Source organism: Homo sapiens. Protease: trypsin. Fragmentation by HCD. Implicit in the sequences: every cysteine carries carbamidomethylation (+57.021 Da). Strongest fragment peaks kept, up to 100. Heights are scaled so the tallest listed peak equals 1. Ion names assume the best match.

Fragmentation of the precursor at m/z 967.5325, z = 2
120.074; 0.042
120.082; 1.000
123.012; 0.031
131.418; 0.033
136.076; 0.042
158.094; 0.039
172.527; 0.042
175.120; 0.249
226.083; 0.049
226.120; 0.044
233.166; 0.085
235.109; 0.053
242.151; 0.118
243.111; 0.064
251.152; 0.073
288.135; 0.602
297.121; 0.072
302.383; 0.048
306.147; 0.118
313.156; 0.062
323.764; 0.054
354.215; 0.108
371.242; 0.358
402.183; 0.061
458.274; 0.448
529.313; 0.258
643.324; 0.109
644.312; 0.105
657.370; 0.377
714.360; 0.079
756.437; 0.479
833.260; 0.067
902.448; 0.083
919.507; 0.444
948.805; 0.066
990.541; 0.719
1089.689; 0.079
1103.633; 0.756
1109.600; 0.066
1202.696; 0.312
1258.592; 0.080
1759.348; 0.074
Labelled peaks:
m/z 120.082: Imm-F
m/z 1103.633: y10
m/z 990.541: y9
m/z 288.135: b3-18
m/z 756.437: y7
m/z 458.274: y4
m/z 919.507: y8
m/z 657.370: y6
m/z 371.242: y3
m/z 1202.696: y11
m/z 529.313: y5
m/z 175.120: y1
m/z 242.151: internal LQ
m/z 306.147: b3
m/z 643.324: b6-18
m/z 354.215: y3-17
m/z 644.312: b6-17
m/z 714.360: b7-18
m/z 243.111: internal QN
m/z 235.109: internal SF
m/z 136.076: Imm-Y
m/z 158.094: y1-17
Leading candidate: ASFLQNAVLAYVQASPVR (prob. 99%)
Monoisotopic mass: 1933.0421 Da | Precursor error: +4.3 ppm | Bonds covered: 11 of 17 | Protein match: Leucine-rich repeat-containing protein 45 (LRRC45, Q96CN5) | Observed mass: 1933.050 Da